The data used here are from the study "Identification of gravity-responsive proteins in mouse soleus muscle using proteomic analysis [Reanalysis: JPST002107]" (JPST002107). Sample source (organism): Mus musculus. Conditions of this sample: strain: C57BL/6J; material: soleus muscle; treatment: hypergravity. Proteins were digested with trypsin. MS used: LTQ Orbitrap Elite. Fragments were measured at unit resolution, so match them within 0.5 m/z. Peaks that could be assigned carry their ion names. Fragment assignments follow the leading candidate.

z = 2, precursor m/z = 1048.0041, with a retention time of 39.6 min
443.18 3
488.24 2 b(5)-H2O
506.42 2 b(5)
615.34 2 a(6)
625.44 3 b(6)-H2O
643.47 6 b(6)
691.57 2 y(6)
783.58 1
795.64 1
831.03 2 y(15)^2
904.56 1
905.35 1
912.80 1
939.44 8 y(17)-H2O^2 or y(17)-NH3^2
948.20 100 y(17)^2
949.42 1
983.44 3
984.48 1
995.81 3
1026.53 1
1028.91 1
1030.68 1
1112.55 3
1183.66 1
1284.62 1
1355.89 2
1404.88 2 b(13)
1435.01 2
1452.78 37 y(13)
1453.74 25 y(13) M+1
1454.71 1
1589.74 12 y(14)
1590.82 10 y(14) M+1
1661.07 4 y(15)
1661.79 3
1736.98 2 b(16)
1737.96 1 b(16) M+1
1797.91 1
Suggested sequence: TVPHAHPATAEYEFANPSR
Certainty: 0.99
Modified residues: none
Theoretical neutral mass: 2093.9919 Da
Intensity explained: 86%
Cleavages seen: 6 of 18
Species: Mus musculus
Residues the ladder does not order: T1-V2, P3-H4, P7-E13, F14-N16, P17-R19